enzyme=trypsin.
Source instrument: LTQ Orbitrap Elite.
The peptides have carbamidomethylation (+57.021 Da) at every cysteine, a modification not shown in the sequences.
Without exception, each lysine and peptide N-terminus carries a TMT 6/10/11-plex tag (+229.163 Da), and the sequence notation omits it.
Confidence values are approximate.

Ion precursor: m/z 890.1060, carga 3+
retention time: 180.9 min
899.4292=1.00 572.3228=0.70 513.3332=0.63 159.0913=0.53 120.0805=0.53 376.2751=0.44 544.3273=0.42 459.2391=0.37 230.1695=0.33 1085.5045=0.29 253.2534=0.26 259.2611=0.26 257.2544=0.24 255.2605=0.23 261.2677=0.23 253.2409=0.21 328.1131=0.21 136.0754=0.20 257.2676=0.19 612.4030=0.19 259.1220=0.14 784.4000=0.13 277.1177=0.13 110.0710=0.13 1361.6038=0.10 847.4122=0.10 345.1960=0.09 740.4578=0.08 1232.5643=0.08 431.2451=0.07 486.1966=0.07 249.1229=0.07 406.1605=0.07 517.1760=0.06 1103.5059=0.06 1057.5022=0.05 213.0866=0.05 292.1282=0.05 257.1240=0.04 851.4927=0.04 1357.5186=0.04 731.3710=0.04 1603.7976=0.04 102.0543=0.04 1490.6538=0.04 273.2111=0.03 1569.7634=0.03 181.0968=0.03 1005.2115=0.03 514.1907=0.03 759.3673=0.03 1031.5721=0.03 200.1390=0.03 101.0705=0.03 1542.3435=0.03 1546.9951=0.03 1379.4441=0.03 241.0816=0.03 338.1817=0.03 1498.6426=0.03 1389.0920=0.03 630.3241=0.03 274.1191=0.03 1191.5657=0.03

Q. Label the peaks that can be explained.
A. b6 = 899.4292, b3 = 572.3228, y2 = 513.3332, immonium W = 159.0913, immonium F = 120.0805, y1 = 376.2751, a3 = 544.3273, b2 = 459.2391, whole tag = 230.1695, b7 = 1085.5045, internal-PDD = 328.1131, immonium Y = 136.0754, y3 = 612.4030, b5 = 784.4000, internal-FE = 277.1177, immonium H = 110.0710, b9 = 1361.6038, b1 = 345.1960, y4 = 740.4578, b8 = 1232.5643, a2 = 431.2451, internal-FE-CO = 249.1229, internal-FEE = 406.1605, internal-PD = 213.0866, internal-YQ = 292.1282, internal-QQ = 257.1240, y5-NH3 = 851.4927, immonium E = 102.0543, b10 = 1490.6538, internal-PDDW = 514.1907, y6 = 1031.5721, immonium Q = 101.0705

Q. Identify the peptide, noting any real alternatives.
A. DNIPDDWFEEFYQQVHK
Est. probability: 0.99

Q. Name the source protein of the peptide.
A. G-protein coupled receptors family 3 profile domain-containing protein (MGAL_10B033372, A0A8B6HDD9), residues 356 to 372.

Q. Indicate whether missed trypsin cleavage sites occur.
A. Count: 0.